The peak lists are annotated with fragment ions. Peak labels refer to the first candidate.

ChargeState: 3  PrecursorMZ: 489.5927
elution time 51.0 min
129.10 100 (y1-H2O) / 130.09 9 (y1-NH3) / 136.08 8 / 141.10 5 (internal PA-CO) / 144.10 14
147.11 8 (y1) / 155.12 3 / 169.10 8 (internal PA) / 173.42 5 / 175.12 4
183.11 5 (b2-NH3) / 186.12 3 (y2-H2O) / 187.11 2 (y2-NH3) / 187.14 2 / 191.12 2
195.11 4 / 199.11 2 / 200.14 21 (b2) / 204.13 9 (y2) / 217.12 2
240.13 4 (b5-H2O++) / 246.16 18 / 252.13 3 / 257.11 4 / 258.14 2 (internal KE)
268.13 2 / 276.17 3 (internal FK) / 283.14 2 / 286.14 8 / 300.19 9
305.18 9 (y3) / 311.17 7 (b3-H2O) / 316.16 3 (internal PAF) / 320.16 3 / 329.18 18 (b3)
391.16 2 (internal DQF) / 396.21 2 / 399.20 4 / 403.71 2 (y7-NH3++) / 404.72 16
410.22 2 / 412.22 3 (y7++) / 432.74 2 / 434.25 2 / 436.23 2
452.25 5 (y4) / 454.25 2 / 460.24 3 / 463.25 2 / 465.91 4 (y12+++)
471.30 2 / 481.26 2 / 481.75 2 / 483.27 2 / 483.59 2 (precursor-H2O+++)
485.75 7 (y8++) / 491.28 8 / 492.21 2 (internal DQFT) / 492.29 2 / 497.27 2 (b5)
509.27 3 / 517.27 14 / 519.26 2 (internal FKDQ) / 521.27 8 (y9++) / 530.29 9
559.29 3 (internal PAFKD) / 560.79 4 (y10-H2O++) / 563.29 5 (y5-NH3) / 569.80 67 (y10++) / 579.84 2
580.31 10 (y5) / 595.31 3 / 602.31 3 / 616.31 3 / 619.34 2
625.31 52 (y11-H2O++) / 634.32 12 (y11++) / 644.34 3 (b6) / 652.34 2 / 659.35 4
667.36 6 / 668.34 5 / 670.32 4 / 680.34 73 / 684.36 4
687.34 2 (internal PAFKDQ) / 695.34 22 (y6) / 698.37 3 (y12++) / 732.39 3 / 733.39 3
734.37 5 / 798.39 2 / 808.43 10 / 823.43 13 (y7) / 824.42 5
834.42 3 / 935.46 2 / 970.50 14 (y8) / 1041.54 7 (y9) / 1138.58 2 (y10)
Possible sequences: {"AKEPAFKDQFTGK": "99%"}
Calculated mass: 1465.7565 Da | Intensity explained: 60% | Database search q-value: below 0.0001 | Residues whose order the peaks leave open: none

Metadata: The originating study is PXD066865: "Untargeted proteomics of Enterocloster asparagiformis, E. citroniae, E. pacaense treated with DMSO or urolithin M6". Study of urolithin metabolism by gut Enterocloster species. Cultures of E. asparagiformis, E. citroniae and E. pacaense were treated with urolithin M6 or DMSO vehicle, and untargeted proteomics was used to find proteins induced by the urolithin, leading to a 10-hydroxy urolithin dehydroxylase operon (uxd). Sample conditions: material: cell lysate; treatment: vehicle (DMSO); time: 4 h. enzyme=trypsin. Source instrument: Orbitrap Fusion.